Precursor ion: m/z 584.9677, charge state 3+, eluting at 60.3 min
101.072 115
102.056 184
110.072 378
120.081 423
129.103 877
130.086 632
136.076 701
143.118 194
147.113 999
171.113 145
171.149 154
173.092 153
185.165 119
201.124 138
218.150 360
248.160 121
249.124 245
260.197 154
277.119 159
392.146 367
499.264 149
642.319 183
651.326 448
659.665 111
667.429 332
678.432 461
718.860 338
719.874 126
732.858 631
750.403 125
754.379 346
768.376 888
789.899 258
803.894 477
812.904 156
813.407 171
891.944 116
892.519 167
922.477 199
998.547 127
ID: RLNDRIEMWSYAAK
ID confidence: 90%
Other contenders: -
Calculated monoisotopic mass: 1751.8777 Da | Error: +2.0 ppm | Matched intensity: 56% | Cleavages seen: 5 of 13 | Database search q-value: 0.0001 | From protein: Golgi apparatus protein 1 (Glg1, Q61543)
Marked peaks: 147.113 is y_1 | 768.376 is b_12++ | 129.103 is y_1-H2O | 136.076 is immonium Y | 130.086 is y_1-NH3 | 732.858 is b_11++ | 803.894 is b_13++ | 651.326 is b_10++ | 218.150 is y_2 | 789.899 is y_13-H2O++ | 102.056 is immonium E | 642.319 is b_10-H2O++ | 499.264 is b_4 | 201.124 is y_2-NH3

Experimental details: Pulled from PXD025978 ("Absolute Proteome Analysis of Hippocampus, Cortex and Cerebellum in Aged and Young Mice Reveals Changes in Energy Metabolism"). Origin (species): Mus musculus. Sample conditions: strain: C57BL/10J; extract: SDS lysate, MED FASP LysC and trypsin digest. Digestion: trypsin. Note that the data were acquired on Q Exactive HF with HCD fragmentation.